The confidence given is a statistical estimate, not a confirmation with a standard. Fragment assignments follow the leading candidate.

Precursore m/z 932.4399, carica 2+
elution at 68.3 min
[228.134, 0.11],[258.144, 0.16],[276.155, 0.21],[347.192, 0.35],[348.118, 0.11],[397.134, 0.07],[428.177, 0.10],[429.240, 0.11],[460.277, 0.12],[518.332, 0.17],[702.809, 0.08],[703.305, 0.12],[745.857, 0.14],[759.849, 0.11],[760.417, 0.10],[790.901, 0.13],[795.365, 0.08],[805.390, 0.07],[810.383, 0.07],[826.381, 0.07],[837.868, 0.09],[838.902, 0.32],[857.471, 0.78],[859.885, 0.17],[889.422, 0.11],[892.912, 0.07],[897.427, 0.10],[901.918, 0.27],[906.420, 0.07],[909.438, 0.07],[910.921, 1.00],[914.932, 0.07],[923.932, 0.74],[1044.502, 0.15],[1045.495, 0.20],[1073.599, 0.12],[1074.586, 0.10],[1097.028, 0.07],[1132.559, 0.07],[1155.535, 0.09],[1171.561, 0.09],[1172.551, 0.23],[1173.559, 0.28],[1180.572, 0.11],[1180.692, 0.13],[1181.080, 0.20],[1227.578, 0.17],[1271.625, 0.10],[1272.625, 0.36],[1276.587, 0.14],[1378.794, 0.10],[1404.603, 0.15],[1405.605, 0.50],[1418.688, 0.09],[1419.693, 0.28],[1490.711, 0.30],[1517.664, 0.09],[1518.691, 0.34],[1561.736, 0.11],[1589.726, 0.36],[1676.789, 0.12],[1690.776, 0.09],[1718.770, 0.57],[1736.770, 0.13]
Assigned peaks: y2-H2O (258.144), y2 (276.155), y3 (347.192), b5-H2O (428.177), y4 (460.277), y7 (826.381), y8 (897.427), p-NH3²⁺ (923.932), y9 (1044.502), y10-NH3 (1155.535), y10 (1172.551), y10 isotope (1173.559), y11 (1271.625), b13 (1404.603), y12 (1418.688)
Suggested sequence: STGEAFVQFASQEIAEK + a sodium ion in place of a proton (+21.982 Da) (site open) (0.90)

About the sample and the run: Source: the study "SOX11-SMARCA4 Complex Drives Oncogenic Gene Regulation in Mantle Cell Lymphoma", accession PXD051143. organism=Homo sapiens. Sample conditions: strain: JVM2; material: nuclear protein extract; genotype: BioID2 only (control); treatment: doxycycline 0.1 ug/mL and biotin 50 uM; time: 24 h; extract: streptavidin pull-down of biotinylated proteins. The sample was digested using trypsin. These are HCD spectra acquired on Orbitrap Fusion Lumos.